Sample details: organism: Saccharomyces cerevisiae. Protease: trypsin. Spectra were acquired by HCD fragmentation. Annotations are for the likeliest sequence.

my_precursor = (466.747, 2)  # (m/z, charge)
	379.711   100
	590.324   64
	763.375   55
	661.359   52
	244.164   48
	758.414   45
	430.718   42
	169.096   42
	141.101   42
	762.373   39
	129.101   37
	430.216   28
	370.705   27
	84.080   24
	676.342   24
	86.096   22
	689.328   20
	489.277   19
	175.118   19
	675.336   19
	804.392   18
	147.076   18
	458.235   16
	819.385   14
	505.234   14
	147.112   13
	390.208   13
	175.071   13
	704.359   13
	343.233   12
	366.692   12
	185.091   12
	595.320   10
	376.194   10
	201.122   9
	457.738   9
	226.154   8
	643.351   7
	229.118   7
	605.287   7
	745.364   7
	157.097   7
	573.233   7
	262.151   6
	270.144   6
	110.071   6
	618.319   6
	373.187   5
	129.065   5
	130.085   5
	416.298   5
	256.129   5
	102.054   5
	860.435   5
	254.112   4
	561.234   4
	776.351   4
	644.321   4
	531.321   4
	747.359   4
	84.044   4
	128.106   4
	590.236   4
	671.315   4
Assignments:
244.164 → y2
169.096 → b2-NH3
129.101 → y1-H2O
84.080 → immonium K-NH3
689.328 → b7
804.392 → y8
458.235 → parent-NH3(2+)
147.112 → y1
343.233 → y3
457.738 → parent-H2O(2+)
226.154 → y2-H2O
229.118 → b5-H2O(2+)
573.233 → b6-NH3
130.085 → y1-NH3
256.129 → b3-NH3
747.359 → y7
671.315 → b7-H2O
First choice: KGSMADVPK (confident, 99%)
Modified residues: none
Chemical formula: C39H69N11O13S
Observed mass: 931.479 Da
Stretches of unproven order: S3-D6
Apparently also in the isolation window: APSGLDQSR, 2+, precursor 465.74. Ions: y1 175.118, y2 262.151, y3 390.208, y4 505.234, y5 618.319, y6 675.336, y7 762.373